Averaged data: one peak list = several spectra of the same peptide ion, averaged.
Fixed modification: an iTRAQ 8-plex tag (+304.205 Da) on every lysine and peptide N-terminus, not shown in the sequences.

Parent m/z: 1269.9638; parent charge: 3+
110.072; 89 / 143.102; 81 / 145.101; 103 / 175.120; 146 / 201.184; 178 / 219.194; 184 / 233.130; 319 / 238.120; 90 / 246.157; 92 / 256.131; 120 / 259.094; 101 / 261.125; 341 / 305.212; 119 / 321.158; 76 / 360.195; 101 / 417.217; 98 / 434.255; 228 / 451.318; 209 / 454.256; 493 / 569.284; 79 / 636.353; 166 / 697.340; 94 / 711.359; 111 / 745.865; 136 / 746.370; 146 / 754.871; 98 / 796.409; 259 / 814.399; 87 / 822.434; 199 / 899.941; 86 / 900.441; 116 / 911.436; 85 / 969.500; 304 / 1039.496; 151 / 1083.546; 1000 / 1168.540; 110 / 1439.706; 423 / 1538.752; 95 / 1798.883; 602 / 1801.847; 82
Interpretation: ETTWFNPGTTSLAEGLPYVGLTEQDVQDAHAR
How sure: confident
PTMs: only the fixed ones
Chemical formula: C161[13C]7H255N44[15N]O56
Share of listed intensity explained: 79%
Backbone bonds with an ion: 17 of 31
Protein: D-serine dehydratase (dsdA, P00926)
Residues: 24-55
Ions assigned:
  110.072 imm. H
  175.120 y1
  233.130 internal-PY-CO
  238.120 internal-PGT-H2O
  246.157 y2
  256.131 internal-PGT
  261.125 internal-PY
  305.212 whole tag
  360.195 internal-PYV
  417.217 internal-PYVG
  434.255 b1
  454.256 y4
  569.284 y5
  636.353 b3
  697.340 y6
  796.409 y7
  822.434 b4
  899.941 y16 2+
  900.441 y16 2+ M+1
  911.436 y8
  969.500 b5
  1039.496 y9
  1083.546 b6
  1168.540 y10
  1439.706 b10
  1538.752 y14
  1798.883 y16

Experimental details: The specimen is from Escherichia coli. Method used for fragmentation: HCD.